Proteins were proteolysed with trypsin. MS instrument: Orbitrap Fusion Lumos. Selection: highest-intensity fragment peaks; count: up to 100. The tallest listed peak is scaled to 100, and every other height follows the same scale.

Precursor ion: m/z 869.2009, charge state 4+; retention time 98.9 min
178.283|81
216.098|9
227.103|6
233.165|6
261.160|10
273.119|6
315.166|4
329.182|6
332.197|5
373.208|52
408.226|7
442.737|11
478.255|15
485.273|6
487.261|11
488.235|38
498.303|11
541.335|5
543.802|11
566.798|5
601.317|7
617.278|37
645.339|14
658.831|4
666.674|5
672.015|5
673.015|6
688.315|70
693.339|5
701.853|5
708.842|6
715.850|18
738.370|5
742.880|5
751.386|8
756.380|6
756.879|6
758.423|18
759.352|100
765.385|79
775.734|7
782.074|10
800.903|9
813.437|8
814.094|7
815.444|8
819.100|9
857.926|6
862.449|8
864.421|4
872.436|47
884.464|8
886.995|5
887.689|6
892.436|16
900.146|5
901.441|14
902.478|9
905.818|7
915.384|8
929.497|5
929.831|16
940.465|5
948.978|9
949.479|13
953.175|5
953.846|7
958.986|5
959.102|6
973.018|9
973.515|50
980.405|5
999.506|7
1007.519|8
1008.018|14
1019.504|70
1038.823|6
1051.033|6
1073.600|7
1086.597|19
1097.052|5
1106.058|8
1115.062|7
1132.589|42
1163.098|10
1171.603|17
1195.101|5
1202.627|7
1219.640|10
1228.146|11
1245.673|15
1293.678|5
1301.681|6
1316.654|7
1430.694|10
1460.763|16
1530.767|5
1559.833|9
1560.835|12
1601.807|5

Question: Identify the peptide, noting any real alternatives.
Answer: DRIIM[Oxidation]LGSAIDDNVANSIVSQLLFLAAEDPEK (99%)

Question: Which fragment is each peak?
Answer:
y3	373.208
y4	488.235
y5	617.278
y6	688.315
y7	759.352
y8	872.436
y9	1019.504
y10	1132.589
y10++	566.798
y11	1245.673
y13	1460.763
y14	1559.833
y18++	973.018
b4	498.303
b5	645.339
b6	758.423
b7	815.444
b7++	408.226
b8	902.478
b9	973.515
b9++	487.261
b10	1086.597
b10++	543.802
b11++	601.317
b12	1316.654
b12++	658.831
b13	1430.694
b13++	715.850
b14++	765.385
b15++	800.903
b16++	857.926
b17++	901.441
b19++	1007.519
b20++	1051.033
b21++	1115.062
b22++	1171.603
b23++	1228.146
b24++	1301.681
b8-H2O	884.464
b8-H2O++	442.737
b9-H2O++	478.255
b14-H2O++	756.380
b14-NH3++	756.879
b17-H2O++	892.436
b18-H2O++	948.978
b18-NH3++	949.479
b21-H2O++	1106.058
b22-NH3++	1163.098
b23-NH3++	1219.640
int SQ	216.098
int PE	227.103
int LF-CO	233.165
int LF	261.160
int ANS	273.119
int NSI	315.166
int SQL	329.182
int FLA	332.197
b19++ M+1	1008.018
y14 M+1	1560.835